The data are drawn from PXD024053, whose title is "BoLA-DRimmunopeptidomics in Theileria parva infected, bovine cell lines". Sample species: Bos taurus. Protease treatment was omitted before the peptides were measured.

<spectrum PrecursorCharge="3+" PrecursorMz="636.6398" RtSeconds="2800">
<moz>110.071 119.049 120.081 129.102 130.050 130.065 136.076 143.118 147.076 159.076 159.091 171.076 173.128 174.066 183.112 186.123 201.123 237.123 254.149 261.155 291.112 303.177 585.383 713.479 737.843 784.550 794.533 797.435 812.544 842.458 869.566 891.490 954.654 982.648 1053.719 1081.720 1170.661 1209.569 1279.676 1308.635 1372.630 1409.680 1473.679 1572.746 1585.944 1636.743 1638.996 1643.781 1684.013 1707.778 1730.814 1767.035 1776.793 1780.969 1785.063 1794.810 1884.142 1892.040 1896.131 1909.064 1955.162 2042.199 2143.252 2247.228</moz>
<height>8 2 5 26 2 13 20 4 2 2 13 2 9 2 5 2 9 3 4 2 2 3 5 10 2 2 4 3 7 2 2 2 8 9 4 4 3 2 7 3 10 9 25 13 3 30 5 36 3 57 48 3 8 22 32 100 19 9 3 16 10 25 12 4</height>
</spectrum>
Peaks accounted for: 303.177 = y2 +QR | 1209.569 = y9 | 1372.630 = y10 +Y | 1473.679 = y11 +T | 1636.743 = y12 +Y | 1707.778 = y13 +A | 1794.810 = y14 +S | 201.123 = b2 +IS | 1308.635 = y10-64 | 1409.680 = y11-64 | 1572.746 = y12-64 | 1643.781 = y13-64 | 1730.814 = y14-64 | 1776.793 = y14-18 | 183.112 = b2-18 | 254.149 = b3-18 | 173.128 = a2 | 136.076 = immonium Y
Peptide: ISAYTYERTLMM[+15.9949]EQR, about even; or ISAYTYERTLM[+15.9949]MEQR, about even
These differ only in where the modification sits.